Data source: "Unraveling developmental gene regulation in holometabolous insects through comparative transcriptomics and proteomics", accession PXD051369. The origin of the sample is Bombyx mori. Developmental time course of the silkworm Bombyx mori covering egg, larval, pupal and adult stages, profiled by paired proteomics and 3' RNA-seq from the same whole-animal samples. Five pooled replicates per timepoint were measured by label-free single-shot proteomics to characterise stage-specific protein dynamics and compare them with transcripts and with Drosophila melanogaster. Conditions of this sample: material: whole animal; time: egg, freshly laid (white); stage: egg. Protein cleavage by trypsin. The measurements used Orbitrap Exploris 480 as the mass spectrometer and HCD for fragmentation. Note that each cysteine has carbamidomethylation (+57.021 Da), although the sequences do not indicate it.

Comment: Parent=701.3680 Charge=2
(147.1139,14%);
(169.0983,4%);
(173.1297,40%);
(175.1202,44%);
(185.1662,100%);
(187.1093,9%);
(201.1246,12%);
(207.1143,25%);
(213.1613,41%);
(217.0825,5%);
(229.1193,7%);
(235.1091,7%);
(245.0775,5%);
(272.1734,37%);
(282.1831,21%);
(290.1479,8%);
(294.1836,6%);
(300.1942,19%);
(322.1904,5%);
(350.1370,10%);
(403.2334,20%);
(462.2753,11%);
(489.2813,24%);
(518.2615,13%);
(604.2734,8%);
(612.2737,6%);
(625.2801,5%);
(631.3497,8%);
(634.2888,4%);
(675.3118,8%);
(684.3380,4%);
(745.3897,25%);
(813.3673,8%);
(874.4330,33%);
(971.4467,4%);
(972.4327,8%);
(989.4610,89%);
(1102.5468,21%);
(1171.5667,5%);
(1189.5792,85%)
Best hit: LVSLN(deam)ENLDIDR - 0.99
Chemical formula: C59H100N16O23 | Theoretical neutral mass: 1400.7147 Da | Explained intensity: 77% | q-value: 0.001 | Residues the ladder does not order: L1-V2
Matched peaks: 169.0983 internal-VS-H2O, 173.1297 internal-SL-CO, 175.1202 y1, 185.1662 a2, 187.1093 internal-VS, 201.1246 internal-SL, 213.1613 b2, 217.0825 internal-N(deam)E-CO, 229.1193 internal-LN(deam), 245.0775 internal-N(deam)E, 282.1831 b3-H2O, 290.1479 y2, 300.1942 b3, 403.2334 y3, 518.2615 y4, 631.3497 y5, 745.3897 y6, 874.4330 y7, 971.4467 y8-H2O, 972.4327 y8-NH3, 989.4610 y8, 1102.5468 y9, 1171.5667 y10-H2O, 1189.5792 y10